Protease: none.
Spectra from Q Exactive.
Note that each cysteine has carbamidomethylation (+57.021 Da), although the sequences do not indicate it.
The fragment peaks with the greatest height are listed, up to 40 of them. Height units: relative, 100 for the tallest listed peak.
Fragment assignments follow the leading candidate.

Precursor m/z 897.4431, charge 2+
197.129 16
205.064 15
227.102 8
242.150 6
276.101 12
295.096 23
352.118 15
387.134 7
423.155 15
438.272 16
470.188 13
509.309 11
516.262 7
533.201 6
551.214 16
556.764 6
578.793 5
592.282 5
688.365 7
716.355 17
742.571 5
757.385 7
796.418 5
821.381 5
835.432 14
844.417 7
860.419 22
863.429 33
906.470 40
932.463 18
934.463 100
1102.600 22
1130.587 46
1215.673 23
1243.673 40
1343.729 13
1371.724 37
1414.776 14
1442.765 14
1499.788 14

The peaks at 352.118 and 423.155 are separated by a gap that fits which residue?
A difference of 71.037 is observed; it matches alanine (A), residue mass 71.037.

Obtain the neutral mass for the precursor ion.
Neutral mass = 2 × (m/z − 1.00728) = 1792.872 Da.

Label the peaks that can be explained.
934.463: b_8, 1130.587: b_10, 1243.673: b_11, 906.470: a_8, 1371.724: b_12, 863.429: b_7, 295.096: y_2, 1215.673: a_11, 860.419: y_8, 716.355: b_6, 438.272: internal PVIQ, 551.214: y_5, 197.129: internal PV, 423.155: y_4, 352.118: y_3, 205.064: internal GM[Oxidation], 1442.765: b_13, 1414.776: a_13, 1499.788: b_14, 835.432: a_7, 1343.729: a_12, 276.101: internal AGM[Oxidation], 509.309: internal PVIQA, 516.262: b_9 2+, 688.365: a_6, 533.201: y_5-H2O, 242.150: internal IQ, 796.418: y_8-CH4SO

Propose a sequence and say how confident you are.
{"RETETVFAPVIQAGM[Oxidation]E": 0.99}

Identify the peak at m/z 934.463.
Assignment for m/z 934.463: b_8, i.e. the first 8 residues (RETETVFA), charge 1+.